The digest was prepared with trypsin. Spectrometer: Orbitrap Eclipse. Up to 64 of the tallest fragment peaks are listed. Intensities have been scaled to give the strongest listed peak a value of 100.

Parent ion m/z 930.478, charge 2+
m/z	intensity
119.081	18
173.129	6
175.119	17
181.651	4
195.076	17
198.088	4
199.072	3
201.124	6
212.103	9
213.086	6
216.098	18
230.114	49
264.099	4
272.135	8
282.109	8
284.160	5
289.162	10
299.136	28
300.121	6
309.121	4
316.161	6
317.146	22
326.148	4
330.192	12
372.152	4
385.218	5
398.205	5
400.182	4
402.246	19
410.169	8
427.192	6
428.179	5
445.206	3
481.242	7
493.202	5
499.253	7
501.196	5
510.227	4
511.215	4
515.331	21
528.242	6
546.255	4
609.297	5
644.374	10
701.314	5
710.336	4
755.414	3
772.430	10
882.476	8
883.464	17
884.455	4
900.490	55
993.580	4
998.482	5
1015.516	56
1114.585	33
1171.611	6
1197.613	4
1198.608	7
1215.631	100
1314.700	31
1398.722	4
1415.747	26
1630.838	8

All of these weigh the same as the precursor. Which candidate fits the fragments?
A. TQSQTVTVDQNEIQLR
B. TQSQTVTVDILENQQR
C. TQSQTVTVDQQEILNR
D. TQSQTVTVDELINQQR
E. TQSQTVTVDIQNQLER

TQSQTVTVDQQEILNR (C). Matched ions (b and y): 13 for A, 12 for B, 17 for C, 12 for D and 12 for E.

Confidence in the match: 0.99
Fragment ions: 173.13 is internal-TV-CO, 175.12 is y1, 198.09 is internal-QS-H2O, 201.12 is internal-TV, 212.10 is b2-H2O, 213.09 is b2-NH3, 216.10 is internal-QS, 230.11 is b2, 272.14 is y2-NH3, 289.16 is y2, 299.14 is b3-H2O, 300.12 is b3-NH3, 317.15 is b3, 372.15 is internal-DQQ, 385.22 is y3-NH3, 402.25 is y3, 427.19 is b4-H2O, 428.18 is b4-NH3, 445.21 is b4, 499.25 is y8-H2O 2+, 501.20 is internal-DQQE, 515.33 is y4, 528.24 is b5-H2O, 546.26 is b5, 644.37 is y5, 772.43 is y6, 882.48 is y7-H2O, 883.46 is y7-NH3, 900.49 is y7, 998.48 is y8-NH3, 1015.52 is y8, 1114.59 is y9, 1197.61 is y10-H2O, 1198.61 is y10-NH3, 1215.63 is y10, 1314.70 is y11, 1398.72 is y12-NH3, 1415.75 is y12, 1630.84 is y14